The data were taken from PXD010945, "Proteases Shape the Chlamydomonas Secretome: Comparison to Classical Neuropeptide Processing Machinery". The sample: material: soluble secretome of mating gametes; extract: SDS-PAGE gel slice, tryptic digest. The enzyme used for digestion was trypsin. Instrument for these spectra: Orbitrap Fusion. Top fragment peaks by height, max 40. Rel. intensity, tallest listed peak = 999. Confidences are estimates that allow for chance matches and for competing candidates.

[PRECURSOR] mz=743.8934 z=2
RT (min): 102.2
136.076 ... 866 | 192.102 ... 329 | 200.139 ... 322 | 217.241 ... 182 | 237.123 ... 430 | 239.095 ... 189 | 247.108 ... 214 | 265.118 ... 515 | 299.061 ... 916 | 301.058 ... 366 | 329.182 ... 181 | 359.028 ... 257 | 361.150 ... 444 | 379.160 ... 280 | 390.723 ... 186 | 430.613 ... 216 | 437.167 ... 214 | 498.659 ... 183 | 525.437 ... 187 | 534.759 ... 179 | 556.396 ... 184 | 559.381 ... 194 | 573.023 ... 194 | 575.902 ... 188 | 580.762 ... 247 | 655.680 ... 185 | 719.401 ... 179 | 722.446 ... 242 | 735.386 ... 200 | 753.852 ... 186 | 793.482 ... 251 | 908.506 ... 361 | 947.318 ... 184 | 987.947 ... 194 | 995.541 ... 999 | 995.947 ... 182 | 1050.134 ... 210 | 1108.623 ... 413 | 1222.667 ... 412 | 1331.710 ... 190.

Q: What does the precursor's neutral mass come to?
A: (m/z − 1.00728) × 2 = 1485.772 Da.

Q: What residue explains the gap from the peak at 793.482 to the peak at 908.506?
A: The gap equals 115.024 and corresponds to aspartate (D), which has a residue mass of 115.027.

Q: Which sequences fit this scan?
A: YTNLSDAYLSVLK
Confidence: confident, 99%

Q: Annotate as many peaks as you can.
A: 136.08 = imm. Y | 237.12 = a2+ | 247.11 = b2-H2O+ | 265.12 = b2+ | 329.18 = int. TNL | 361.15 = b3-H2O+ | 379.16 = b3+ | 437.17 = int. SDAY | 559.38 = y5+ | 722.45 = y6+ | 735.39 = prec-NH3++ | 793.48 = y7+ | 908.51 = y8+ | 995.54 = y9+ | 1108.62 = y10+ | 1222.67 = y11+

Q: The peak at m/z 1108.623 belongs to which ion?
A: For m/z 1108.623, the assignment is y10+: the last 10 residues (LSDAYLSVLK), charge 1+.

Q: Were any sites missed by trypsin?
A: No missed cleavages.

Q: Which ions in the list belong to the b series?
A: b2 and b3.

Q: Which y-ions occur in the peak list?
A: y5, y6, y7, y8, y9, y10 and y11.